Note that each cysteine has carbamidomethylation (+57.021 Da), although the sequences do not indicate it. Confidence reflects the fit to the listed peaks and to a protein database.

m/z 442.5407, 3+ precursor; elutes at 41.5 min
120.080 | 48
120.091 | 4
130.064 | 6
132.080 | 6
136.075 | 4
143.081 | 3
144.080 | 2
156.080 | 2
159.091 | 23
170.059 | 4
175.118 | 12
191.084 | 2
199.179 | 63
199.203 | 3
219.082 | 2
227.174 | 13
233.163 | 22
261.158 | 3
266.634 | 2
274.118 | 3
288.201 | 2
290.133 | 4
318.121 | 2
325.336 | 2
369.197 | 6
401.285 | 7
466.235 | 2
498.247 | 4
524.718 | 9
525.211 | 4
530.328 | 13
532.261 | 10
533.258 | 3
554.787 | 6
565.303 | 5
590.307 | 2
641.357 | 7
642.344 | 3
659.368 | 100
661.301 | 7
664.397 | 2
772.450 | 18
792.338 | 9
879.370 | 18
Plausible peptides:
1) FIWSMEYGHR | 99%
Elemental formula: C62H84N16O15S; Calculated mass: 1324.6023 Da; Precursor error: -1.5 ppm; Matched intensity: 37%; Bond coverage: 7 of 9; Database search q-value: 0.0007; Taxon: Caenorhabditis elegans; Precursor neutral mass: 1324.600 Da; Order taken from the database: F1-I2, G8-H9
Peaks accounted for:
mz,ion
120.080,F immonium
136.075,Y immonium
159.091,W immonium
175.118,y1
233.163,a2
261.158,b2
266.634,y4^2
369.197,y3
524.718,y8-NH3^2
532.261,y4
661.301,y5
792.338,y6
879.370,y7

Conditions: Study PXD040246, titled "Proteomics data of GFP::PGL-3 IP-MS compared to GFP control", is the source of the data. The sample originates from Caenorhabditis elegans. Experimental condition: material: embryos; treatment: heat stress (26 °C); extract: GFP-Trap immunoprecipitation. Protease used: trypsin. The peptide ions were fragmented by HCD; the mass spectrometer was Orbitrap Exploris 480.